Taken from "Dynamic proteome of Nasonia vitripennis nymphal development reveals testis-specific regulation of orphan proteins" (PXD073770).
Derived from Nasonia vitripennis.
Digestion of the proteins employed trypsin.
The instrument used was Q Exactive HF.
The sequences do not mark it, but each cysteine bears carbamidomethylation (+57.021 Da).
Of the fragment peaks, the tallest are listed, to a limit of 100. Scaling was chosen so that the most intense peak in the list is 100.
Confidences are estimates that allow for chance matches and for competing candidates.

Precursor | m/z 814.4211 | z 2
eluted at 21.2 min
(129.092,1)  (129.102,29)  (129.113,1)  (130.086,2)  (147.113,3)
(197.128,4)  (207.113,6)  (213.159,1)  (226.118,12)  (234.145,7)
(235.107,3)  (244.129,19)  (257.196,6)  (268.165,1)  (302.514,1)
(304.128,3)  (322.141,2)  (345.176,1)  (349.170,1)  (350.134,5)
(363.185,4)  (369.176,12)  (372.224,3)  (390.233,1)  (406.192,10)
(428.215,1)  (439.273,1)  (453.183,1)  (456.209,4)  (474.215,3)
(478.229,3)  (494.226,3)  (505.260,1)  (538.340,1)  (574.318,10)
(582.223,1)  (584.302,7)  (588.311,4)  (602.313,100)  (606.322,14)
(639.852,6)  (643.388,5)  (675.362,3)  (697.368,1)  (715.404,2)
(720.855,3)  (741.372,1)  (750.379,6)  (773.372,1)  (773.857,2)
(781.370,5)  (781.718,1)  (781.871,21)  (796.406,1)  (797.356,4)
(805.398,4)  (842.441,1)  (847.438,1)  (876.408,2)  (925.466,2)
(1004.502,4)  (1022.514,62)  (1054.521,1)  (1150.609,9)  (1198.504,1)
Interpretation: SFDKKPSYTPSSGVK (99%)
PTMs: none
Theoretical neutral mass: 1626.8253 Da
Mass error: +1.4 ppm
Explained intensity: 47%
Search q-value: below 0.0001
Measured neutral mass: 1626.828 Da
Residues whose order the peaks leave open: S1-F2, S7-Y8, P10-S11, S12-V14
Peaks accounted for: 1022.514 y(10); 129.102 y(1)-H2O; 244.129 int. SGV; 606.322 b(5); 226.118 int. SGV-H2O; 574.318 y(6); 1150.609 y(11); 639.852 y(12)++; 207.113 a(2); 350.134 b(3); 1004.502 y(10)-H2O; 588.311 b(5)-H2O; 235.107 b(2); 675.362 y(7); 147.113 y(1); 478.229 b(4); 372.224 y(4)-H2O; 322.141 a(3); 130.086 y(1)-NH3; 925.466 y(9); 390.233 y(4); 697.368 y(13)++; 428.215 int. PSSGV; 1054.521 b(9); 741.372 b(14)++